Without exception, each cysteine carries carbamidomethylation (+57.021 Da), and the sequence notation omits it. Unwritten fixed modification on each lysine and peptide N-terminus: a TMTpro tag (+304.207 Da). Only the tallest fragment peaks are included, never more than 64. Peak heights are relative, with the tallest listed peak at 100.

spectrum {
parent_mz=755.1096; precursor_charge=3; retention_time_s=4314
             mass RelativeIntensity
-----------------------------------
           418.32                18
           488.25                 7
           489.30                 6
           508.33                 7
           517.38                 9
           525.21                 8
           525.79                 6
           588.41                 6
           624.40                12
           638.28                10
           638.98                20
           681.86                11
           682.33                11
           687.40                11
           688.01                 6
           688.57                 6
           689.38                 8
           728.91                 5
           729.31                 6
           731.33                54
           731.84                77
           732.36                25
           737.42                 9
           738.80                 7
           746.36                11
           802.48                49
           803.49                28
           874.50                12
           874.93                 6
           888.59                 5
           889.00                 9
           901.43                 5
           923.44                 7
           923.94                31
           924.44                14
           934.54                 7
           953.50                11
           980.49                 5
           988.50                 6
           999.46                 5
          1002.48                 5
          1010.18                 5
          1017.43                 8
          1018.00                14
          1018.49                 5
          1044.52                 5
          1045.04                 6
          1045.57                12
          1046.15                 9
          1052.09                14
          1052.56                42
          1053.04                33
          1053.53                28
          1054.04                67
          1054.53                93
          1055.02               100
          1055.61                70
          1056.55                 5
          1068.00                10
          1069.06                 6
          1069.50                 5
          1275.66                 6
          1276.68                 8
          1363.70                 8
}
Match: IVAVDVSPEKEELAR - near certain
Elemental formula: C88[13C]14H173N21[15N]4O31; Monoisotopic mass: 2262.3080 Da; Precursor mass error: -0.5 ppm; Share of listed intensity explained: 27%; Bond coverage: 10 of 14; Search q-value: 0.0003; Protein: Putative alcohol dehydrogenase (Zinc-binding) (KY5_1574c, A0A291Q4R9); Organism: Streptomyces formicae; Measured neutral mass: 2262.307 Da
Annotated peaks: 418.32 is b1 | 488.25 is y4 | 517.38 is b2 | 588.41 is b3 | 638.28 is y8²⁺ | 681.86 is y9²⁺ | 687.40 is b4 | 731.84 is y10²⁺ | 802.48 is b5 | 803.49 is b5 isotope | 889.00 is b11²⁺ | 901.43 is b6 | 923.94 is y14²⁺ | 953.50 is b12²⁺ | 988.50 is b7 | 1045.57 is b14²⁺ | 1275.66 is y8

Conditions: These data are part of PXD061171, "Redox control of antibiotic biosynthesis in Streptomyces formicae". The biological source of the sample is Streptomyces formicae. Cleavage enzyme: trypsin. MS instrument: Orbitrap Eclipse | fragmentation: CID. The fragment scans are low resolution (about ±0.5 m/z).